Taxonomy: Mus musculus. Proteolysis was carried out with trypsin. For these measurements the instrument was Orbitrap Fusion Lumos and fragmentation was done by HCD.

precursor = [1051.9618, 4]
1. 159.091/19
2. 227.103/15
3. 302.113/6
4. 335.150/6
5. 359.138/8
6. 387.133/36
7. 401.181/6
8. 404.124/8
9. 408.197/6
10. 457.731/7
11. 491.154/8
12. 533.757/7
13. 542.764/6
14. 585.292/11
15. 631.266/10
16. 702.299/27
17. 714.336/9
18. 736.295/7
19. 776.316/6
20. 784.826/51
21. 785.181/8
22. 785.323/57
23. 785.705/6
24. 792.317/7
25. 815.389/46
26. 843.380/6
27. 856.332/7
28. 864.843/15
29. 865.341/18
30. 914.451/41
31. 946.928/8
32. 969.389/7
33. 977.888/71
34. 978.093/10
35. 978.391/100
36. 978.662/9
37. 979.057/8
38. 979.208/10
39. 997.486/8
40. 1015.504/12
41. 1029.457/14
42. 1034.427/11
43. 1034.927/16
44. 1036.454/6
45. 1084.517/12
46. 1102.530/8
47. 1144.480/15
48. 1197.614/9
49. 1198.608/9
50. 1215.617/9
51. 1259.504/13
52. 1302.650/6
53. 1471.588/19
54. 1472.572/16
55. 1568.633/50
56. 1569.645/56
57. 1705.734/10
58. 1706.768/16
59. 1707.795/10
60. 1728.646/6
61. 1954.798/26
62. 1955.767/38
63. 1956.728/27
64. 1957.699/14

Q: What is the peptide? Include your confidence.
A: HC(cam)GYLALVTSLSC(cam)GADWVFIPEC(cam)PPDDDWEEHLC(cam)R, confident

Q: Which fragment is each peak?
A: immonium W (159.091), int(PE) (227.103), int(DW) (302.113), y2 (335.150), int(PEC(cam)) (387.133), int(DWV) (401.181), int(C(cam)GAD) (404.124), b7(2+) (408.197), b8(2+) (457.731), b10-H2O(2+) (542.764), y4 (585.292), b5 (631.266), b6 (702.299), y5 (714.336), y11(2+) (736.295), y12-NH3(2+) (776.316), y12(2+) (784.826), y12(2+) isotope (785.323), b7 (815.389), y6 (843.380), y13-NH3(2+) (856.332), y13(2+) (864.843), y13(2+) isotope (865.341), b8 (914.451), y15-NH3(2+) (969.389), y15(2+) (977.888), y15(2+) isotope (978.391), b9-H2O (997.486), b9 (1015.504), y7 (1029.457), y16(2+) (1034.427), y16(2+) isotope (1034.927), b10-H2O (1084.517), b10 (1102.530), y8 (1144.480), b11-H2O (1197.614), b11-H2O isotope (1198.608), b11 (1215.617), y9 (1259.504), b12 (1302.650), y11 (1471.588), y12 (1568.633), y12 isotope (1569.645), y13 (1728.646), y15 (1954.798)